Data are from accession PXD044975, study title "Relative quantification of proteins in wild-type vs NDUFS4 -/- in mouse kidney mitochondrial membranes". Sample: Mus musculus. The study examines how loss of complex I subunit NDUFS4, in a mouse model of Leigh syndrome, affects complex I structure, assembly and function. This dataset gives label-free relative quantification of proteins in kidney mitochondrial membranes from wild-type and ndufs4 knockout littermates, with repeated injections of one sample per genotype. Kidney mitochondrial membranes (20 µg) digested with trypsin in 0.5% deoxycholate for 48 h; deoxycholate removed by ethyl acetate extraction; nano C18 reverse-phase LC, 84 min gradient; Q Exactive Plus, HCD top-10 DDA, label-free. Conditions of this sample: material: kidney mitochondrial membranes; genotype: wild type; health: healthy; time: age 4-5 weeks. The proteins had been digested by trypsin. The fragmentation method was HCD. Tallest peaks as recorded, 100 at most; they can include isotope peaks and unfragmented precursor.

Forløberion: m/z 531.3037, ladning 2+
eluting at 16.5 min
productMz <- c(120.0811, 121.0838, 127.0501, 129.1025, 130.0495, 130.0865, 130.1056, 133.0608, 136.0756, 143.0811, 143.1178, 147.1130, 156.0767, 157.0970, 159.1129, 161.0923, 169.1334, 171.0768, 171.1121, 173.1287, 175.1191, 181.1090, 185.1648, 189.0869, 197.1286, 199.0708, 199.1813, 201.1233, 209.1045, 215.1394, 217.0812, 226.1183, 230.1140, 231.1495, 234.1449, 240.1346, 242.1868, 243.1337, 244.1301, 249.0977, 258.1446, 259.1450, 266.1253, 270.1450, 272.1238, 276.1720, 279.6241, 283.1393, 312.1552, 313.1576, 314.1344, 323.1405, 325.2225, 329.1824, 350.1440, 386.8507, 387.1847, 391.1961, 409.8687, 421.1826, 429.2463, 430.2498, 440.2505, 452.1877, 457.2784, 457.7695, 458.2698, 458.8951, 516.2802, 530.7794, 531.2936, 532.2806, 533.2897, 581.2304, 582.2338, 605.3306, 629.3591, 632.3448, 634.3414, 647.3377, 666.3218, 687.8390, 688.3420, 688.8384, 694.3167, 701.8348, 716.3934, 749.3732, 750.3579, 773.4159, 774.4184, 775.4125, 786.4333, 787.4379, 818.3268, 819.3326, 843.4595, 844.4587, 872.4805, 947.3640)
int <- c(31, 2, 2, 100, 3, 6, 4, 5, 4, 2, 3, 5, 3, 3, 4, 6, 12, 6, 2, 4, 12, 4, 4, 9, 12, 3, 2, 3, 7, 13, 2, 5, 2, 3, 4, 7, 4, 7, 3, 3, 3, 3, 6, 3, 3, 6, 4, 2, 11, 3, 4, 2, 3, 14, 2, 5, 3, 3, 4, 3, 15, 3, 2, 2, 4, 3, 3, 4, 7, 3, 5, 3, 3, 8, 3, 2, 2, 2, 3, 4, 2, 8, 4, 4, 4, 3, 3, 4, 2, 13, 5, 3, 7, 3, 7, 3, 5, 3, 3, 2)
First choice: FKDTIKPVN
Match confidence: 0.99
Other possibilities: none
Modifications: none
Formula: C49H80N12O14
Calculated mass: 1060.5917 Da
Mass error: +1.1 ppm
Explained intensity: 18%
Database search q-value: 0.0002
Stretches of unproven order: T4-I5, P7-V8
Interpreted peaks: imm(F) = 120.0811; imm(F) M+1 = 121.0838; y1 = 133.0608; b2 = 276.1720; y3-NH3 = 312.1552; y3-NH3 M+1 = 313.1576; y3 = 329.1824; b3 = 391.1961; y4-NH3 = 440.2505; y4 = 457.2784; y8^2 = 457.7695; y8^2 M+1 = 458.2698; b5 = 605.3306; b6-NH3 = 716.3934; y7 = 786.4333; y7 M+1 = 787.4379